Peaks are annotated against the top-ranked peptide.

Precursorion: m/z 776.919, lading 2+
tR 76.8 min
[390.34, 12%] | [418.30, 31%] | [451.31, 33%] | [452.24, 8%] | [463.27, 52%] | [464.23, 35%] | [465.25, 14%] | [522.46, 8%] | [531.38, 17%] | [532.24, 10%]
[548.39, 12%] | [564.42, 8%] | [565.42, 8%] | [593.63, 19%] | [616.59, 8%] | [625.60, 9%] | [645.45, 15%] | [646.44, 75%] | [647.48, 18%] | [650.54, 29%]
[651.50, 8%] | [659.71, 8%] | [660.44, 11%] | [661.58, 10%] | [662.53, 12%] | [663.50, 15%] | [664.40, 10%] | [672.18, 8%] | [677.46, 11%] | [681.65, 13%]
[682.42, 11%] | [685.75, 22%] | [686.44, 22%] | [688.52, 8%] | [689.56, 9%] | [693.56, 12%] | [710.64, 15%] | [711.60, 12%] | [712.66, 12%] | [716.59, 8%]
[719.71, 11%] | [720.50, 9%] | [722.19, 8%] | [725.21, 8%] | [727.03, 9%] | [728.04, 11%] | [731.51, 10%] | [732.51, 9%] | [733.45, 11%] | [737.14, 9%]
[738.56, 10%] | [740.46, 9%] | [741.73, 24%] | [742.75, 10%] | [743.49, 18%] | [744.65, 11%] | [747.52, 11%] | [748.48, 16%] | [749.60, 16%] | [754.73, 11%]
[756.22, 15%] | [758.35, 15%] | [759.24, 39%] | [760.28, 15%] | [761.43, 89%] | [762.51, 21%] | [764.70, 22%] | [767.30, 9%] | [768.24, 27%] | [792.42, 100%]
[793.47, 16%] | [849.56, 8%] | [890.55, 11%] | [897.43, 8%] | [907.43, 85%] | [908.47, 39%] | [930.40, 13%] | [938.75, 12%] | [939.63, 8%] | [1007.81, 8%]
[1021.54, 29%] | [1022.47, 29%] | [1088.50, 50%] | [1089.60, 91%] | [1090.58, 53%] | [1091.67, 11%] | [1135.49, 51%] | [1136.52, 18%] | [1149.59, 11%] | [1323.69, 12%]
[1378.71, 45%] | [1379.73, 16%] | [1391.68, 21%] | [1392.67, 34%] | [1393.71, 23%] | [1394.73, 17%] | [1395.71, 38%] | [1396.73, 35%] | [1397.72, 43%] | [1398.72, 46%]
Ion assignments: 390.34 (a1), 418.30 (b1), 531.38 (b2), 532.24 (y4), 645.45 (y5), 646.44 (b3), 647.48 (b3 iso1), 733.45 (a4), 743.49 (b4-H2O), 744.65 (b4-H2O iso1), 761.43 (b4), 762.51 (b4 iso1), 792.42 (y6), 793.47 (y6 iso1), 907.43 (y7), 1021.54 (b6), 1022.47 (y8), 1135.49 (y9), 1136.52 (y9 iso1), 1149.59 (b7), 1378.71 (b9), 1379.73 (b9 iso1)
Best match: (tmtpro)-ILDDFIQNDR (prob. 0.99)
Share of listed intensity explained: 34%
Cleavages seen: 8 of 9

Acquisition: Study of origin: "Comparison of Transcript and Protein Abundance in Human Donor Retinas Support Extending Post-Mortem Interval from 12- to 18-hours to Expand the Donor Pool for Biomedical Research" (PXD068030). The sample originates from Homo sapiens. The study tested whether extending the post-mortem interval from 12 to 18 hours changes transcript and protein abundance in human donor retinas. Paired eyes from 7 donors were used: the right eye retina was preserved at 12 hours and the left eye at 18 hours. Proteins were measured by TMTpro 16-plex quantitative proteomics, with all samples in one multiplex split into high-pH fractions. Sample details: material: retina (macular punch inferior to fovea); mixed in multiplex: post-mortem interval 12 h and 18 h, 7 donors; fraction: high pH fraction 23% acetonitrile. Enzyme used for proteolysis: trypsin. These are CID spectra acquired on Orbitrap Eclipse. Low-resolution MS/MS; allow 0.5 m/z on fragment masses.